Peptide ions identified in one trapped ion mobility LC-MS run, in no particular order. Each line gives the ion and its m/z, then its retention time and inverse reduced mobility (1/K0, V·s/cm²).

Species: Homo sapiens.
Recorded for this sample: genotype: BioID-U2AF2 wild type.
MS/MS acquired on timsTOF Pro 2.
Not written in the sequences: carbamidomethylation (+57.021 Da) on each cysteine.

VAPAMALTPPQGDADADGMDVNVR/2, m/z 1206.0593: 73.4 min, 1/K0 1.295
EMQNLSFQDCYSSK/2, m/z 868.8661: 56.9 min, 1/K0 1.104
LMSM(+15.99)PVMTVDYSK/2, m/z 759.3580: 60.0 min, 1/K0 1.033
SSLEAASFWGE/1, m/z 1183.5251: 79.5 min, 1/K0 1.420
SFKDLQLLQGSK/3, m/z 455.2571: 58.3 min, 1/K0 0.791
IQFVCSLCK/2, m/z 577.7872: 58.3 min, 1/K0 0.924
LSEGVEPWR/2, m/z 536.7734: 53.1 min, 1/K0 0.874
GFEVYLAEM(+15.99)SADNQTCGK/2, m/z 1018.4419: 64.9 min, 1/K0 1.167
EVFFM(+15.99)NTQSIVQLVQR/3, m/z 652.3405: 88.0 min, 1/K0 0.923
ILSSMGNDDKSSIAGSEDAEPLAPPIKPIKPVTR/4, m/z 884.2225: 66.3 min, 1/K0 1.080
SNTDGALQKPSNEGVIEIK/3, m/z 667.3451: 52.2 min, 1/K0 0.900
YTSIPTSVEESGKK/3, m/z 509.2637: 37.2 min, 1/K0 0.794
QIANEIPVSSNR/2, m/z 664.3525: 46.1 min, 1/K0 0.965
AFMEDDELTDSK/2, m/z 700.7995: 55.7 min, 1/K0 1.012
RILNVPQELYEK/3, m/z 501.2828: 58.4 min, 1/K0 0.808
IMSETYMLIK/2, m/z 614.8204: 67.1 min, 1/K0 0.950
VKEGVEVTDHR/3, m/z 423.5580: 31.2 min, 1/K0 0.784
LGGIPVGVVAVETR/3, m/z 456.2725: 72.6 min, 1/K0 0.851
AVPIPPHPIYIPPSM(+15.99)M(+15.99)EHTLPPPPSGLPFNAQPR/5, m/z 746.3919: 81.8 min, 1/K0 1.102
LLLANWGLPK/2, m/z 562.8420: 81.8 min, 1/K0 0.942
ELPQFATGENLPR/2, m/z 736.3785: 65.2 min, 1/K0 1.034
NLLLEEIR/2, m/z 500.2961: 67.6 min, 1/K0 0.894
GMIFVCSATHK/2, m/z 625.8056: 44.8 min, 1/K0 0.975
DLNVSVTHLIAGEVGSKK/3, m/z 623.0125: 69.1 min, 1/K0 0.931
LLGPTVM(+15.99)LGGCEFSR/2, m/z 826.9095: 72.3 min, 1/K0 1.081
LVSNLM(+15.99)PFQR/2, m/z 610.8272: 58.0 min, 1/K0 0.931
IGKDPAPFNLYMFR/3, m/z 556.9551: 78.8 min, 1/K0 0.803
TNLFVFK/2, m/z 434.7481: 64.6 min, 1/K0 0.796
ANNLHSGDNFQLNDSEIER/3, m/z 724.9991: 54.0 min, 1/K0 0.918
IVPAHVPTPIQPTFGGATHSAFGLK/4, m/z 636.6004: 72.7 min, 1/K0 0.952
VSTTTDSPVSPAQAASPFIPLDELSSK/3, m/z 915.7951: 89.1 min, 1/K0 1.032
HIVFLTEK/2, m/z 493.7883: 45.7 min, 1/K0 0.890
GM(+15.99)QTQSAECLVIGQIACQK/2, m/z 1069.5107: 68.4 min, 1/K0 1.226
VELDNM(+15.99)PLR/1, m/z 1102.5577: 45.6 min, 1/K0 1.420
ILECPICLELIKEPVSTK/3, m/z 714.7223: 80.5 min, 1/K0 0.987